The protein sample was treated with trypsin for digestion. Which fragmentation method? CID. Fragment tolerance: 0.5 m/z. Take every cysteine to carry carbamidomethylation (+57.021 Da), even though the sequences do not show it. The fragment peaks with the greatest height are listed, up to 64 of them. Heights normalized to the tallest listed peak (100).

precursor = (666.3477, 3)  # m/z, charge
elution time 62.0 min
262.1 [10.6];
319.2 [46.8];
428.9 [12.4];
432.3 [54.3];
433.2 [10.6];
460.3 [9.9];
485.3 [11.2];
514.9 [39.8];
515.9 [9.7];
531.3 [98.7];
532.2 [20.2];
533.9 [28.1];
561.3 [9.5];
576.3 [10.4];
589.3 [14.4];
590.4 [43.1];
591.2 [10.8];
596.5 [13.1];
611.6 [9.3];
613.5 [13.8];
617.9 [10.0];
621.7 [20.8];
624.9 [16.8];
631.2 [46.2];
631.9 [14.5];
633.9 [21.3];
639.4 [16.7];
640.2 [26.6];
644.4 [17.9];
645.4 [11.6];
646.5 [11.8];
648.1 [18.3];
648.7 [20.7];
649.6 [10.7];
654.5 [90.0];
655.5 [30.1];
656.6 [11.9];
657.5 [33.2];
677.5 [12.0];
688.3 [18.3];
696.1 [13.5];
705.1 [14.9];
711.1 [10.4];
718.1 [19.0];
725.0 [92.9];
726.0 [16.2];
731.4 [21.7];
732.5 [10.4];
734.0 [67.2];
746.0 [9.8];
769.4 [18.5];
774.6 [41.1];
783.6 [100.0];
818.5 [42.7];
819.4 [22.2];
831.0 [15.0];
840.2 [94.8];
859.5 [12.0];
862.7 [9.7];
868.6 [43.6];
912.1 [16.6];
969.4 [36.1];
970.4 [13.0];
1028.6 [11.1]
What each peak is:
783.6 b14++
531.3 y5
840.2 b15++
725.0 b13-H2O++
734.0 b13++
432.3 y4
319.2 y3
868.6 b16++
590.4 b10++
818.5 y8
774.6 b14-H2O++
514.9 y10++
969.4 b8
533.9 b9++
819.4 y8 isotope
731.4 y7
633.9 b11++
532.2 y5 isotope
644.4 y6
624.9 b11-H2O++
912.1 b17++
831.0 b15-H2O++
970.4 b8 isotope
859.5 b16-H2O++
677.5 b12++
485.3 b8++
1028.6 y10
433.2 y4 isotope
262.1 y2
732.5 y7 isotope
862.7 y16++
Best hit: LCQAIHDMPISSLVIGSR
Match confidence: confident, 99%
Mods: only the fixed ones | Elemental formula: C85H145N25O26S2 | Theoretical neutral mass: 1996.0234 Da | Precursor error: -1.1 ppm | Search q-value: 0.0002 | Measured neutral mass: 1996.021 Da | Residues whose order the peaks leave open: L1-C2, Q3-M8